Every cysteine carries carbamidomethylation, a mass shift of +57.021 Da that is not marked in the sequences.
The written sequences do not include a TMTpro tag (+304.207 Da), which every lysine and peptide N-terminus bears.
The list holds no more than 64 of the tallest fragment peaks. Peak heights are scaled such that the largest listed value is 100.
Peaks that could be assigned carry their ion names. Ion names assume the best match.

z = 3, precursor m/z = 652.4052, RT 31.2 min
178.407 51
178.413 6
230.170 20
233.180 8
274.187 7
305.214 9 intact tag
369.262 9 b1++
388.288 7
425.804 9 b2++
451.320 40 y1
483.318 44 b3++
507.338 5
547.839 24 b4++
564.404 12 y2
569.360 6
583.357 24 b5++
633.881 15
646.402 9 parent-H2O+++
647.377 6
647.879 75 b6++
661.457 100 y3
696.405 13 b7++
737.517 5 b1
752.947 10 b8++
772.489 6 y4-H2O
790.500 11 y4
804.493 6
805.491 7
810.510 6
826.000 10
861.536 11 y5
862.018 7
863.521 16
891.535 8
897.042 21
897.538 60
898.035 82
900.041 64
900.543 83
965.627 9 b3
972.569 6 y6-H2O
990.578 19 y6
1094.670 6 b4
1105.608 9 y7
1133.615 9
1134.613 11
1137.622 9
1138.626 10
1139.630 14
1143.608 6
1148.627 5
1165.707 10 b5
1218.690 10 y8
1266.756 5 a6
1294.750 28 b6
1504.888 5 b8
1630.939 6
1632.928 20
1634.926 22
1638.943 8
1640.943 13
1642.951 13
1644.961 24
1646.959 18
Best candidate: KLDEAEPLK
ID confidence: almost certain
Elemental formula: C70[13C]21H154N14[15N]6O25
Mass error: +0.9 ppm
Bond coverage: 8 of 8
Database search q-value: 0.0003
Protein match: Zinc finger protein 407 (ZNF407, Q9C0G0)
Residues whose order the peaks leave open: none

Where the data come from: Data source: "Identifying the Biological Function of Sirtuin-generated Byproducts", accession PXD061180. Derived from Homo sapiens. Experimental condition: strain: HCT116; material: cell lysate; extract: soluble fraction after 48-58 °C heat gradient; multiplexed treatments: water control, O-acetyl-ADP-ribose, ADP-ribose, nicotinamide, NAD, AMP (1 mM each). Enzyme: trypsin. Measured on Orbitrap Fusion Lumos (HCD).